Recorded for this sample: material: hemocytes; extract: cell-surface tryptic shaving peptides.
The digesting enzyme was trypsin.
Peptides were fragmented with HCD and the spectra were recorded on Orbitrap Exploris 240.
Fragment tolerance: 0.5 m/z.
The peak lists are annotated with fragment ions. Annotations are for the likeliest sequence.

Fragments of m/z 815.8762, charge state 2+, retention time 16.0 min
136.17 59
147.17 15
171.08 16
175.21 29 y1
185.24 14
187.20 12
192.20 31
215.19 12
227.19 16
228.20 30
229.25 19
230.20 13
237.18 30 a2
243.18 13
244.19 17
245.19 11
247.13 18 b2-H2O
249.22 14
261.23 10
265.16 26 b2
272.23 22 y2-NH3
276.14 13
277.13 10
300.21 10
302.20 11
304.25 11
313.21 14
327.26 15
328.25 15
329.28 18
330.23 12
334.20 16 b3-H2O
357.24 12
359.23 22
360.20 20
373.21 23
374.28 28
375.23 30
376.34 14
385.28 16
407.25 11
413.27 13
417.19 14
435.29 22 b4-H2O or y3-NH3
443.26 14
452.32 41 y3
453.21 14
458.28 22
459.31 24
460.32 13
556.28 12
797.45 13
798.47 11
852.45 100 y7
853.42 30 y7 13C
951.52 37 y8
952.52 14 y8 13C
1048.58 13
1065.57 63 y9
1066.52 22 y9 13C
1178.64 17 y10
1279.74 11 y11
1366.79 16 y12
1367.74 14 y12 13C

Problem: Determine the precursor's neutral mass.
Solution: 1629.738 Da, which is the difference m/z − 1.00728 multiplied by 2.

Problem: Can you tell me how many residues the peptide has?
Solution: It has 14 residues.

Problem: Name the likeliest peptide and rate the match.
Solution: YTSTLNVGNNDYNR
Match confidence: 99%
Runners-up: none

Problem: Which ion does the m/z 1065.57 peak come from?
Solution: The peak at m/z 1065.57 comes from y9, that is, the last 9 residues (NVGNNDYNR), charge 1+.

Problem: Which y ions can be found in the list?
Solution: y1, y3, y7, y8, y9, y10, y11 and y12.